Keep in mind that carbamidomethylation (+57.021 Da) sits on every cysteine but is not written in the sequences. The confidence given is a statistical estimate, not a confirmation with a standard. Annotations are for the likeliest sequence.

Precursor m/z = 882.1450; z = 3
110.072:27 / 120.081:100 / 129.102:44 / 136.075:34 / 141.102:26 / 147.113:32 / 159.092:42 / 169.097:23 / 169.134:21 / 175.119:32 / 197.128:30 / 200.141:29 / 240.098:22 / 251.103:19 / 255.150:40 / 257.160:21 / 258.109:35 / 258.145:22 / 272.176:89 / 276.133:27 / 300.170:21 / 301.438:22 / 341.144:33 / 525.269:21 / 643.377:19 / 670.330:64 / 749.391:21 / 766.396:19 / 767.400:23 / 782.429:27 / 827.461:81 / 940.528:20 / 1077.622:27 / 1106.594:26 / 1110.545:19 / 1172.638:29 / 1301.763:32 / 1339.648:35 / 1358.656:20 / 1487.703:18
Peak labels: 272.18 a2; 827.46 y8; 129.10 y1-18; 159.09 immonium W; 341.14 int(PAGD); 147.11 y1; 110.07 immonium H; 258.15 y2-17; 257.16 y2-18; 525.27 int(PAGDAL); 300.17 b2; 643.38 y6
Sequences that fit:
#1 WLPAGDALLQM[+15.9949]IT[+27.9949]IHLPSPVTAQK: 0.30
Measured neutral mass: 2643.413 Da

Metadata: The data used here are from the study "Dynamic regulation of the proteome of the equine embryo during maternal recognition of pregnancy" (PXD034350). Sample origin: Equus caballus. Digestion was done with trypsin. Fragmentation: HCD; instrument: Q Exactive HF.